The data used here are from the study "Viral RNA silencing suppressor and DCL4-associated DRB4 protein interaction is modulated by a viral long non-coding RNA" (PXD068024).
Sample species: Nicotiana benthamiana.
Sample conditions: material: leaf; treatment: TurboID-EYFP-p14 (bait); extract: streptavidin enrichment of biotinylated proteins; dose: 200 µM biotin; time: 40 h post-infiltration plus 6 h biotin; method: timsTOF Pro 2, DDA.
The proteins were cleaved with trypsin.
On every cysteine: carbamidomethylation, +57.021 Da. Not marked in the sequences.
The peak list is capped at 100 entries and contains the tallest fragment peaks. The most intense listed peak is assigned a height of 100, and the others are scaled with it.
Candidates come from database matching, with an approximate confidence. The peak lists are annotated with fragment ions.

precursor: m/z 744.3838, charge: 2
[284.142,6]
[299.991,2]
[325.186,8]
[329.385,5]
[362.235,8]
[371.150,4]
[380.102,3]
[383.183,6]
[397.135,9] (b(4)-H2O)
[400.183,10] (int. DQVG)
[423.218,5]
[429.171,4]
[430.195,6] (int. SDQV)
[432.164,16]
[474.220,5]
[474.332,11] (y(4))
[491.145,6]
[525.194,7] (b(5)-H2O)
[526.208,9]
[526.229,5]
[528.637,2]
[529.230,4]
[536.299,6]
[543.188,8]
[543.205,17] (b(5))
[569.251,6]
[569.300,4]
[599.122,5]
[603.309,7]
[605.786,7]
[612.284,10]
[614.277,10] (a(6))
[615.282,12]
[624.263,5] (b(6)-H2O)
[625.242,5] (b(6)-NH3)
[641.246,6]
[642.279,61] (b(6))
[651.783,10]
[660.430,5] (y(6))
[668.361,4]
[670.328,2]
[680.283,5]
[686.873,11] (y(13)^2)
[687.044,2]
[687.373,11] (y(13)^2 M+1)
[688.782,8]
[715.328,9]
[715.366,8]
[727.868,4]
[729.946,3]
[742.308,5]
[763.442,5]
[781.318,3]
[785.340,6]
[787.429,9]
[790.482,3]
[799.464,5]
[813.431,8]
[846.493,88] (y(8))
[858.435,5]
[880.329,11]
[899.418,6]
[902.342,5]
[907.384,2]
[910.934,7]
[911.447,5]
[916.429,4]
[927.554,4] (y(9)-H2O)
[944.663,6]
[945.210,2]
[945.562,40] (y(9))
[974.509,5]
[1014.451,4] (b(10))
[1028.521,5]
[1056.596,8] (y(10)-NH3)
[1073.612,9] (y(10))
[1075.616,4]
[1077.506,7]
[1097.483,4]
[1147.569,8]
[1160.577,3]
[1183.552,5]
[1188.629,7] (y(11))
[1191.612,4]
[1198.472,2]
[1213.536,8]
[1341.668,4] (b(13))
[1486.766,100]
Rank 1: DPSDQVGESVLTLK, probability 99%
PTMs: none | Calculated monoisotopic mass: 1486.7515 Da | Cleavages seen: 8 of 13 | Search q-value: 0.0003 | Order not shown by the fragments: P2-S3, G7-E8, S9-V10, L11-L13